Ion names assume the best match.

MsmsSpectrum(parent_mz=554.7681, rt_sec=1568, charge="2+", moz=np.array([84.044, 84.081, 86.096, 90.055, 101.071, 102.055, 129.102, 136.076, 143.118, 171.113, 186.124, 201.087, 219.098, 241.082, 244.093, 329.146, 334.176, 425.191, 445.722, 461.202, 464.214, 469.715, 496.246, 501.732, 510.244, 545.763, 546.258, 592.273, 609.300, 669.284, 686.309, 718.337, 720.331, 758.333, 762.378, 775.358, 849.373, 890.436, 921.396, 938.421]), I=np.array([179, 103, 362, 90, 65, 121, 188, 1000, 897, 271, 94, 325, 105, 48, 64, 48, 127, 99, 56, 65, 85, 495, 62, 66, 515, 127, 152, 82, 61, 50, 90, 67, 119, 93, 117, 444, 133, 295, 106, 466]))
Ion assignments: 84.04: imm. E-H2O; 84.08: imm. K-NH3; 86.10: imm. L/I; 90.06: y1; 101.07: imm. Q; 102.06: imm. E; 136.08: imm. Y; 143.12: a2; 171.11: b2; 186.12: internal GK; 201.09: y2-H2O; 219.10: y2; 244.09: internal DQ; 329.15: y3-H2O; 334.18: b3; 445.72: b8^2; 461.20: y8-NH3^2; 464.21: internal YGKD; 469.72: y8^2; 501.73: b9-NH3^2; 510.24: b9^2; 545.76: parent-H2O^2; 546.26: parent-NH3^2; 718.34: y6; 758.33: y7-NH3; 762.38: b7; 775.36: y7; 890.44: b8; 921.40: y8-NH3; 938.42: y8
Proposed peptide: GLYGKDQQEA
ID confidence: very strong
Explained intensity: 88%
Bond coverage: 6 of 9
Protein match: Glutathione S-transferase P (GSTP1, P09211)
Location: 78-87
Taxon: Homo sapiens
Residues whose order the peaks leave open: G1-L2, K5-Q7

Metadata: Source organism: Homo sapiens. Experimental condition: run type: fraction series; strain: SK-N-MC expressing HLA-A*02:01; material: cells; health: Ewing sarcoma; treatment: interferon gamma; dose: 100 IU/mL; time: 24 h; extract: HLA class I peptides (bb7.2 immunoprecipitation); fraction: 9. Data were acquired on peptides that had not been treated with a protease. MS instrument: Orbitrap Fusion | fragmentation: HCD.